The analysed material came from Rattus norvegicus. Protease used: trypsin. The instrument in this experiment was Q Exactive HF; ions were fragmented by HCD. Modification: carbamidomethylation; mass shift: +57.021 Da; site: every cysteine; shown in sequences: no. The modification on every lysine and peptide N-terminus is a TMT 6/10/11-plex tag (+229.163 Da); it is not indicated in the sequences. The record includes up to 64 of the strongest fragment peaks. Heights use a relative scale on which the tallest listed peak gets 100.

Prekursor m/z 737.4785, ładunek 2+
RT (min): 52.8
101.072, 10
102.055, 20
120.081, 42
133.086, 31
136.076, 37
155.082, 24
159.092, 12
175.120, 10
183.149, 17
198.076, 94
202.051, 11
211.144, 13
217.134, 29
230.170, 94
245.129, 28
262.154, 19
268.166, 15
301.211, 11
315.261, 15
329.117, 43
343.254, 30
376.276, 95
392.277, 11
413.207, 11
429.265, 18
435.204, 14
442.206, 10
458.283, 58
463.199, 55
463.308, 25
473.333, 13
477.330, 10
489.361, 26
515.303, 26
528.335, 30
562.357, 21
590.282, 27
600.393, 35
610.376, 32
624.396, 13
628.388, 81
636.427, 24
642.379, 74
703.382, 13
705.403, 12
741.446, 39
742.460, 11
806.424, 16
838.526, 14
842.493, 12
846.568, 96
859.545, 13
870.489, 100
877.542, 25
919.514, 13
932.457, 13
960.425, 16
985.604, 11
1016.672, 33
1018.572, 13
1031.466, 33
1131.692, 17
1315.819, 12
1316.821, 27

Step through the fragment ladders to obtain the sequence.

The 2+ precursor at m/z 737.4785 corresponds to a neutral mass of 1472.942 Da.

y ions in order from the C-terminus, measured from water plus a proton (19.018):
y1 376.276: +357.258 = K(+229.16)
y2 489.361: +113.085 = L/I
y3 636.427: +147.066 = F
y5 846.568: +210.141 = a gap that may be L/I + P (this step gives no order)
y7 1016.672: +170.104 = a gap that may be A + V, or G + L/I (this step gives no order)
y8 1131.692: +115.020 = tentatively D
Delta mass, final y ion to intact peptide (MH+): 342.26 = L/I with the terminal +229.16

b series | from N-terminus | start H+ (1.007):
b1 343.254: +342.247 = L/I with the terminal +229.16
b2 458.283: +115.029 = tentatively D
b3 515.303: +57.020 = G
b4 628.388: +113.085 = L/I
b6 838.526: +210.138 = a gap that may be L/I + P (this step gives no order)
b7 985.604: +147.078 = F
MH+ minus water minus the last b ion: 470.34 = a gap that may be K(+229.16) + L/I (this step gives no order)

Together the steps give L[115.029 Da]GL[210.138 Da]FLK, with each open stretch written as its mass. Leu and Ile weigh the same, so both are written L.

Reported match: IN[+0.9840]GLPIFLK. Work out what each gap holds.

- N[+0.9840]: calculated 115.027, observed 115.029
- PI: calculated 210.137, observed 210.138
The whole peptide comes to 1472.937 Da, against 1472.942 measured.

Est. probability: 0.99
Fragment assignments: F immonium = 120.08; intact tag = 230.17; int(GLP) = 268.17; a1 = 315.26; b1 = 343.25; y1 = 376.28; b2 = 458.28; y2 = 489.36; b3 = 515.30; a4 = 600.39; b4-H2O = 610.38; b4 = 628.39; y3 = 636.43; b6 = 838.53; y5 = 846.57; b7 = 985.60; y7 = 1016.67; y8 = 1131.69